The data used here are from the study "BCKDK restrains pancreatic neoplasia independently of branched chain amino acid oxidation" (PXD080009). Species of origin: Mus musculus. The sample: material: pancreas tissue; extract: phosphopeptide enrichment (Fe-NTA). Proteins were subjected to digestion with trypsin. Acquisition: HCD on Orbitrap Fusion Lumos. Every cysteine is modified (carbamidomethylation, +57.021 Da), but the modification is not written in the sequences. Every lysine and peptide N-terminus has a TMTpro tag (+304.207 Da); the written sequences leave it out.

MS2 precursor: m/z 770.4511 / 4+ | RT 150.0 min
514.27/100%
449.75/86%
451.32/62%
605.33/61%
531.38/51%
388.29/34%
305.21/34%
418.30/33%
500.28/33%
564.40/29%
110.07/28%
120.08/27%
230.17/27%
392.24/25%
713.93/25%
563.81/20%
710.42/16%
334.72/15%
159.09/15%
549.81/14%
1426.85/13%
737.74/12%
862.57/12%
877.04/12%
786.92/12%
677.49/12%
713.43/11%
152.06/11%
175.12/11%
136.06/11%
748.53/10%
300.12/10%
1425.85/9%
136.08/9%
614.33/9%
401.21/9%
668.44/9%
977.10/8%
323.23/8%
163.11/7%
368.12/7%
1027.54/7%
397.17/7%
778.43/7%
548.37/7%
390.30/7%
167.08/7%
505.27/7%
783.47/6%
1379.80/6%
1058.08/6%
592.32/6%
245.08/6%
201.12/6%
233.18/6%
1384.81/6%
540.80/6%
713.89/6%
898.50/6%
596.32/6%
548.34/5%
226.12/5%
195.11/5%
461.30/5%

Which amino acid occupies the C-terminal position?
Lysine, written K.

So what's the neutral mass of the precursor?
3077.775 Da, i.e. (m/z − 1.00728) × 4.

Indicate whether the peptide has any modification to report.
Negative.

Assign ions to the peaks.
451.32 is y(1)+ +K, 564.40 is y(2)+ +I, 677.49 is y(3)+ +L, 748.53 is y(4)+ +A, 862.57 is y(5)+ +N, 877.04 is y(10)++, 977.10 is y(12)++ +TV, 418.30 is b(1)+ +I, 531.38 is b(2)+ +L, 668.44 is b(3)+ +H, 334.72 is b(3)++, 783.47 is b(4)+ +D, 392.24 is b(4)++, 898.50 is b(5)+ +D, 449.75 is b(5)++, 1027.54 is b(6)+ +E, 514.27 is b(6)++, 563.81 is b(7)++ +V, 614.33 is b(8)++ +T, 505.27 is b(6)-H2O++, 605.33 is b(8)-H2O++, 390.30 is a(1)+, 201.12 is VT internal, 245.08 is DE internal, 368.12 is HDD internal, 548.34 is DK internal, 778.43 is TEDK internal, 110.07 is imm(H), 305.21 is whole tag

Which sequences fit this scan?
#1 ILHDDEVTVTEDKINALIK (very high)

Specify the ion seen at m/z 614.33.
The ion b(8)++ accounts for m/z 614.33: the first 8 residues (ILHDDEVT), charge 2+.

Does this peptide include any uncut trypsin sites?
The number of missed sites is 1: after K13.